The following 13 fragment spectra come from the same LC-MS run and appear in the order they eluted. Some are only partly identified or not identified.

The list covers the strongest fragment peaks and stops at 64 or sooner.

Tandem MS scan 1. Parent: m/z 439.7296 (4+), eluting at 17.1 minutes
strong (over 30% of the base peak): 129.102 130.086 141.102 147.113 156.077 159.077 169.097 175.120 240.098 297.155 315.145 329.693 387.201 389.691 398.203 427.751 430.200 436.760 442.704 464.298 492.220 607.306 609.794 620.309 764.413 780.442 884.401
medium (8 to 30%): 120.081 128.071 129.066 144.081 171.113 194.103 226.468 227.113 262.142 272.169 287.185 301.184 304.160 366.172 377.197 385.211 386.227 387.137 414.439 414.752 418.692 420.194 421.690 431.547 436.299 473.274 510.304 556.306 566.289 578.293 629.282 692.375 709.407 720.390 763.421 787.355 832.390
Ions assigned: 175.120 (y1); 301.184 (b5^2); 315.145 (y5^2); 329.693 (b6^2); 377.197 (y3); 427.751 (b8-H2O^2); 431.547 (y12^3); 436.760 (b8^2); 442.704 (y8^2); 464.298 (b4); 492.220 (y4); 578.293 (y11^2); 629.282 (y5); 787.355 (y7); 884.401 (y8)
Interpretation: RPPLHGLTPSAHDMAR, high

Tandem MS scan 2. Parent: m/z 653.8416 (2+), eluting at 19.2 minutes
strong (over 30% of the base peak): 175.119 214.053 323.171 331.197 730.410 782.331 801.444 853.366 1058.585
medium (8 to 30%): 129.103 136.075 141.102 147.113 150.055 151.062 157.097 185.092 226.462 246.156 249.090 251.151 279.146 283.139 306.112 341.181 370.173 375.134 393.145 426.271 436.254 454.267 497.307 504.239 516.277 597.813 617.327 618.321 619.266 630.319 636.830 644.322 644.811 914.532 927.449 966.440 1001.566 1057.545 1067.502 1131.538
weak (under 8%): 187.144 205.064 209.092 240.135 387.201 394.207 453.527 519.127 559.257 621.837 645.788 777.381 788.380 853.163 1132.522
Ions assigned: 129.103 (y1-H2O); 147.113 (y1); 185.092 (b2-CH4SO); 249.090 (b2); 283.139 (internal GQP); 306.112 (b3); 331.197 (y3); 370.173 (internal GQPS); 375.134 (b4-H2O); 393.145 (b4); 516.277 (y5); 559.257 (b6-H2O); 617.327 (y6); 621.837 (precursor-CH4SO^2); 730.410 (y7); 801.444 (y8); 914.532 (y9); 1001.566 (y10); 1058.585 (y11)
Interpretation: TM(+15.99)GSLALTGQPSK, high

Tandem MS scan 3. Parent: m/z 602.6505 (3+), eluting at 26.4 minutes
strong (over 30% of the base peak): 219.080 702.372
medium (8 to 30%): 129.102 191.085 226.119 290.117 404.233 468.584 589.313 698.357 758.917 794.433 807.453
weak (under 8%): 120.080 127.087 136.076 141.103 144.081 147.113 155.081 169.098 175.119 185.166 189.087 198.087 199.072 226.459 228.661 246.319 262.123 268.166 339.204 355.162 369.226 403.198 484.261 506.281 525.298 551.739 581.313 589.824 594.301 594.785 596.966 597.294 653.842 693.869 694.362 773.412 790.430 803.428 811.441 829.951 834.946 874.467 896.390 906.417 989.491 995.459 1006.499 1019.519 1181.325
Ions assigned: 155.081 (b2-CH4SO); 175.119 (y1); 191.085 (a2); 219.080 (b2); 226.119 (b3-CH4SO); 262.123 (a3); 290.117 (b3); 339.204 (b4-CH4SO); 355.162 (internal PEQ); 369.226 (y3); 403.198 (b4); 404.233 (y8^2); 506.281 (y14^3); 525.298 (y10^2); 581.313 (precursor-CH4SO^3); 596.966 (precursor-NH3^3); 653.842 (y12^2); 693.869 (y13-NH3^2); 702.372 (y13^2); 758.917 (y14^2); 790.430 (y8-NH3); 794.433 (y15^2); 807.453 (y8); 829.951 (y16^2)
Interpretation: M(+15.99)AALPEQIEPGAGRPPR, very high

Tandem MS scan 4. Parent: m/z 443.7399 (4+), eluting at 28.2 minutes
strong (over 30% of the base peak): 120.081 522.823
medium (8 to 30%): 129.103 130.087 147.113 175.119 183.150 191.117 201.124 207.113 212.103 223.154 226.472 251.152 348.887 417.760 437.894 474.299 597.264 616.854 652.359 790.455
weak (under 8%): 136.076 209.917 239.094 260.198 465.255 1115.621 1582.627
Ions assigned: 175.119 (y1); 212.103 (internal PN); 348.887 (y9^3); 417.760 (y7^2); 474.299 (y8^2); 522.823 (y9^2); 597.264 (b7); 616.854 (y11^2)
Interpretation: AADPNAGMPLAVVRPHR, high

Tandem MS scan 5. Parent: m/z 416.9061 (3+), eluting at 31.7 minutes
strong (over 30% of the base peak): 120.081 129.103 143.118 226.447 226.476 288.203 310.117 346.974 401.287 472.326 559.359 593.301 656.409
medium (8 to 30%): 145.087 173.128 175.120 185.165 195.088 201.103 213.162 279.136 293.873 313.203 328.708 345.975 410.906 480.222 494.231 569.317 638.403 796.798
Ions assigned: 143.118 (a2); 175.120 (y1); 195.088 (internal GH); 288.203 (y2); 310.117 (internal GHD); 328.708 (y6^2); 401.287 (y3); 410.906 (precursor-H2O^3); 472.326 (y4); 480.222 (b5); 559.359 (y5); 593.301 (b6); 638.403 (y6-H2O); 656.409 (y6)
Interpretation: AVGHDLPSALLR, very high

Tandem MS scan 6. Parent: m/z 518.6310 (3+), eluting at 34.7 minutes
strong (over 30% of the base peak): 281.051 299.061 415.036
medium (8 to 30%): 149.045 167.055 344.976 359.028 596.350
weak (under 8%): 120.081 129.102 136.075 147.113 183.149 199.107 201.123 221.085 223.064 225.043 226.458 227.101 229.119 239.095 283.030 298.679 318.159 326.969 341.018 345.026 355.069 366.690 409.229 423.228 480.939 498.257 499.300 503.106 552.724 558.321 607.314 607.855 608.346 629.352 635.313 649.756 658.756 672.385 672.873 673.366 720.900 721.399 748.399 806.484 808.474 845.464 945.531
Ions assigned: 183.149 (a2); 298.679 (y6^2); 423.228 (b8^2); 480.939 (y14^3); 498.257 (b5); 499.300 (y5); 596.350 (y6); 607.855 (y12^2); 672.385 (y13^2); 720.900 (y14^2); 721.399 (y14^2 13C); 748.399 (b7); 806.484 (y8); 845.464 (b8)
Interpretation: IPETGLHPLPPGLGR, high

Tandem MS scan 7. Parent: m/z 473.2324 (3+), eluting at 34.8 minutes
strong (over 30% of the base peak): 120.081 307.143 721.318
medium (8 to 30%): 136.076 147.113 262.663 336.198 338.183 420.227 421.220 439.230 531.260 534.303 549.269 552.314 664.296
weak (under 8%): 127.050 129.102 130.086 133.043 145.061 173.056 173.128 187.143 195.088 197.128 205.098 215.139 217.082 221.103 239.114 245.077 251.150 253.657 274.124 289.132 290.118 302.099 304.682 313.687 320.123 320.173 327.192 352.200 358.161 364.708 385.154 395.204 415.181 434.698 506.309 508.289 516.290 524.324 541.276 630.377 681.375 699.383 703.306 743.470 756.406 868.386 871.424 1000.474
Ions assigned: 136.076 (Imm-Y); 630.377 (y5); 743.470 (y6)
Interpretation: YDSDGHIWVLGR, low
Another precursor seems to contribute: SLHTLFGDELC(+57.02)K, charge 3, m/z 473.90; its peaks: 147.113 (y1); 307.143 (y2); 338.183 (b3); 420.227 (y3); 439.230 (b4); 549.269 (y4); 552.314 (b5); 664.296 (y5); 699.383 (b6); 721.318 (y6); 756.406 (b7); 868.386 (y7); 1000.474 (b9)

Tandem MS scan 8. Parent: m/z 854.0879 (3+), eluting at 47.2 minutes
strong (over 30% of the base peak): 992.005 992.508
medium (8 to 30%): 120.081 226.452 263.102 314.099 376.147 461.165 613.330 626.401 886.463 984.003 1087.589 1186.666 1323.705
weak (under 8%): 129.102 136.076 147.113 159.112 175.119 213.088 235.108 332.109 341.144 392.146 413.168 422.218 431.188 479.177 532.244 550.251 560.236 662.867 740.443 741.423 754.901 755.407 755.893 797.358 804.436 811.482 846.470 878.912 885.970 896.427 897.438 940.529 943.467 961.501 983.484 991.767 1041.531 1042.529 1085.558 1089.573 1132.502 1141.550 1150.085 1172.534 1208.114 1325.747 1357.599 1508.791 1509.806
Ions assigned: 120.081 (Imm-F); 136.076 (Imm-Y); 175.119 (y1); 213.088 (internal PD); 235.108 (a2); 263.102 (b2); 314.099 (internal DES-H2O); 332.109 (internal DES); 376.147 (internal PDY); 392.146 (b3); 461.165 (b4-H2O); 479.177 (b4); 532.244 (internal PDYVG); 560.236 (b5-H2O); 626.401 (y5); 740.443 (y6); 754.901 (y13^2); 755.407 (y13^2 13C); 804.436 (y14^2); 811.482 (y7); 885.970 (y15^2); 940.529 (y8); 943.467 (y16^2); 983.484 (y17-NH3^2); 992.005 (y17^2); 1041.531 (y18^2); 1087.589 (y9); 1186.666 (y10); 1323.705 (y11); 1508.791 (y13); 1509.806 (y13 13C)
Interpretation: FDESVPDYVGQHVFEANPQIIR, very high

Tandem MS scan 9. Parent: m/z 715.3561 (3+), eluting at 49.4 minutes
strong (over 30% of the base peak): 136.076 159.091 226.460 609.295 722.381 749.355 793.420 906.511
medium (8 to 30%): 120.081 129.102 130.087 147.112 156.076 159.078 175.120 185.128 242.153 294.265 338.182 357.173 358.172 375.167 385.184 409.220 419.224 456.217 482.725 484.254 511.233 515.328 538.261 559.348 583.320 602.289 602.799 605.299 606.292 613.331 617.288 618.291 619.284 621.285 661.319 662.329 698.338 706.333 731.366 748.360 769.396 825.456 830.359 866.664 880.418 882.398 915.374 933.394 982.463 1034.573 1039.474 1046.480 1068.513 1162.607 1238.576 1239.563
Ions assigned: 136.076 (Imm-Y); 159.078 (internal TG); 175.120 (y1); 185.128 (internal LA); 338.182 (y2); 358.172 (internal TGAQ); 375.167 (b3-H2O); 409.220 (y3); 538.261 (y4); 609.295 (y5); 618.291 (internal PYTGAQ); 621.285 (b5); 722.381 (y6); 793.420 (y7); 906.511 (y8); 982.463 (b8); 1034.573 (y9); 1039.474 (b9); 1162.607 (y11); 1238.576 (b11)
Interpretation: YTQLDPYTGAQLALAEAYR, very high

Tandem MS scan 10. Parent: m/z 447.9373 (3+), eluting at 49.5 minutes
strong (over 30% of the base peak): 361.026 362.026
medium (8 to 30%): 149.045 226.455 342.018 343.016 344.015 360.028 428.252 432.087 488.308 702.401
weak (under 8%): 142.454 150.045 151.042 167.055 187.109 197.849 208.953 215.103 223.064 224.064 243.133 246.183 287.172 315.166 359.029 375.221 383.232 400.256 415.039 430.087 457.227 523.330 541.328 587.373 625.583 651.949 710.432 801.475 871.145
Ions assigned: 246.183 (y2); 287.172 (a4); 315.166 (b4); 375.221 (y3); 400.256 (a5); 428.252 (b5); 488.308 (y4); 523.330 (b6-H2O); 541.328 (b6); 587.373 (y5); 702.401 (y6); 801.475 (y7)
Interpretation: IGSGLLVDVIEVK, high

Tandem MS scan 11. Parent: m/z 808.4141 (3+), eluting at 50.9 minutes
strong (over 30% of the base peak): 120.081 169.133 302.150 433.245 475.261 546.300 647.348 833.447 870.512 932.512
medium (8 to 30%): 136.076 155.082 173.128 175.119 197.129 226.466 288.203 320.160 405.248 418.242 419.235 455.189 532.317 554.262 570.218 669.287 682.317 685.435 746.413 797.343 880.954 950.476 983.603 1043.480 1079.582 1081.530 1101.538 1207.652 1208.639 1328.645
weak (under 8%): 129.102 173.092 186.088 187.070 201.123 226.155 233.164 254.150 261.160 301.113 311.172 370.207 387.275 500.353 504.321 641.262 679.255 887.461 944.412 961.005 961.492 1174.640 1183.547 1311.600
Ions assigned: 120.081 (Imm-F); 175.119 (y1); 288.203 (y2); 387.275 (y3); 419.235 (b4); 500.353 (y4); 685.435 (y6); 870.512 (y8); 880.954 (y16^2); 950.476 (b9); 983.603 (y9); 1081.530 (b10); 1311.600 (b12)
Interpretation: APHLPFDATMTEELGQNALVIR, very high

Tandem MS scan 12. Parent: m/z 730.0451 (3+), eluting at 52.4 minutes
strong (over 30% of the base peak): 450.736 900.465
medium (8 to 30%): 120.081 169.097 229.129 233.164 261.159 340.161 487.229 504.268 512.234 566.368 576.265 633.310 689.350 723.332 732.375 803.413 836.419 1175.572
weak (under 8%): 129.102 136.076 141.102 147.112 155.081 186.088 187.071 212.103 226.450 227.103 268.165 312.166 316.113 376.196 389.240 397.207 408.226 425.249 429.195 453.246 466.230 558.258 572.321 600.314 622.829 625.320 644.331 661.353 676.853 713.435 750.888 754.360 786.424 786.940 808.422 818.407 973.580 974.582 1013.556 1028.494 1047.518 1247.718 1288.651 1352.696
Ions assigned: 120.081 (Imm-F); 129.102 (y1-H2O); 141.102 (internal PA-CO); 147.112 (y1); 155.081 (internal PG); 169.097 (internal PA); 186.088 (internal GQ); 187.071 (internal GE); 212.103 (internal PGG); 233.164 (a2); 261.159 (b2); 268.165 (internal PAV); 316.113 (internal GEE); 340.161 (internal PGGQ); 389.240 (y3); 397.207 (internal PAVE); 429.195 (internal IGEE); 450.736 (y8^2); 453.246 (internal PGGQL); 504.268 (y4); 512.234 (internal PAVED); 558.258 (b5-H2O); 576.265 (b5); 625.320 (internal PAVEDI); 633.310 (y5); 661.353 (a6); 676.853 (y13^2); 689.350 (b6); 732.375 (y6); 803.413 (y7); 808.422 (a7); 818.407 (b7-H2O); 836.419 (b7); 900.465 (y8); 1013.556 (y9); 1047.518 (b10); 1175.572 (b11); 1288.651 (b12); 1352.696 (y13)
Interpretation: FIGEEIFPGGQLPAVEDIEK, very high

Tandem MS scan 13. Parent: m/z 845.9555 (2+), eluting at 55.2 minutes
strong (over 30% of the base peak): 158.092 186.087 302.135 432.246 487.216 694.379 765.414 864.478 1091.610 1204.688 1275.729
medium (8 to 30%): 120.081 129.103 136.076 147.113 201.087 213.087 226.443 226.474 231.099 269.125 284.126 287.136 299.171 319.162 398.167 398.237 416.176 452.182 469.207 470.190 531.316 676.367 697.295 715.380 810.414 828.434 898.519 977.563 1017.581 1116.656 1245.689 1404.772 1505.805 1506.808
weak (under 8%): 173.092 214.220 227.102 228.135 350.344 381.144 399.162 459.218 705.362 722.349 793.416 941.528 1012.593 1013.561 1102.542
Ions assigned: 129.103 (y1-H2O); 136.076 (Imm-Y); 147.113 (y1); 158.092 (a2); 173.092 (internal AT); 186.087 (b2); 201.087 (internal EA); 213.087 (internal TE-H2O); 228.135 (internal IN); 231.099 (internal TE); 269.125 (b3-H2O); 287.136 (b3); 299.171 (internal AIN); 302.135 (y3-NH3); 319.162 (y3); 398.167 (b4-H2O); 398.237 (internal NLVA); 416.176 (b4); 432.246 (y4); 459.218 (a5); 469.207 (b5-H2O); 470.190 (b5-NH3); 487.216 (b5); 531.316 (y5); 676.367 (y6-H2O); 694.379 (y6); 765.414 (y7); 864.478 (y8); 977.563 (y9); 1091.610 (y10); 1204.688 (y11); 1275.729 (y12); 1404.772 (y13); 1505.805 (y14); 1506.808 (y14 13C)
Interpretation: NATEAINLVAYVLGDK, very high

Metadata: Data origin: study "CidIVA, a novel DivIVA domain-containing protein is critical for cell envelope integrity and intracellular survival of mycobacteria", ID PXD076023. Experimental condition: organism: Mycobacterium smegmatis; material: cell lysate immunoprecipitate; treatment: anti-FLAG pull-down; time: 12 h growth. Proteolysis: trypsin. Instrument = orbitrap; fragmentation = HCD.